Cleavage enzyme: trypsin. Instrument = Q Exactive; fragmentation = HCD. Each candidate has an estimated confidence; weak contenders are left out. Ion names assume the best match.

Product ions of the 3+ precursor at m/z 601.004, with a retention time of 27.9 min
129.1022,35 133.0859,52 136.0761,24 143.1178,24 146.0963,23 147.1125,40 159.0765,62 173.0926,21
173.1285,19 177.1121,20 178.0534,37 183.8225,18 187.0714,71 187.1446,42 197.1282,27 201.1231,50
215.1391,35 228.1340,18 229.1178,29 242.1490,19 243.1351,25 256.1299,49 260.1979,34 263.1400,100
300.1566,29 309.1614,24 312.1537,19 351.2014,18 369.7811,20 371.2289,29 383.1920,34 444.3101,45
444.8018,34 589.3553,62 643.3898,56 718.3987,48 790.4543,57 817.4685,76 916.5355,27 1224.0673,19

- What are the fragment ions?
  129.1022 y(1)-H2O
147.1125 y(1)
159.0765 a(2)
187.0714 b(2)
260.1979 y(2)
300.1566 b(3)
371.2289 y(3)-H2O
383.1920 b(4)-H2O
589.3553 y(5)
718.3987 y(6)
817.4685 y(7)
916.5355 y(8)

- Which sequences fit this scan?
  * DAITATIQAVVESLELK, firm

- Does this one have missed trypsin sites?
  It has none.

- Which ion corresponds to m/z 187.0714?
  The identity of the m/z 187.0714 peak is b(2): the first 2 residues (DA), charge 1+.

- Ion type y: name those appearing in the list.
  y1, y2, y5, y6, y7 and y8.